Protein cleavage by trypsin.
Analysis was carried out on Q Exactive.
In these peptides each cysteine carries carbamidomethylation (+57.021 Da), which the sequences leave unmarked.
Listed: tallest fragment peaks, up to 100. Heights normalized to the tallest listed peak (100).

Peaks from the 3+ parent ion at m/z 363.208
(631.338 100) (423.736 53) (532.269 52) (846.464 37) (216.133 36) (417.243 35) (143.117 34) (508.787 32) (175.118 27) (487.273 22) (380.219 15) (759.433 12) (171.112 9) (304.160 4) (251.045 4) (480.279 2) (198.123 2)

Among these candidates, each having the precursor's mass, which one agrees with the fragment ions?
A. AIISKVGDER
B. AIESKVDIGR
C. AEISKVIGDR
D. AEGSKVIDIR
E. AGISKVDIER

Answer: E

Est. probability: 0.99
Assignments: 143.117 internal GI-28; 171.112 internal GI; 175.118 y1; 198.123 internal SK-18; 216.133 internal SK; 304.160 y2; 380.219 y6^2; 417.243 y3; 423.736 y7^2; 480.279 y8^2; 508.787 y9^2; 532.269 y4; 631.338 y5; 759.433 y6; 846.464 y7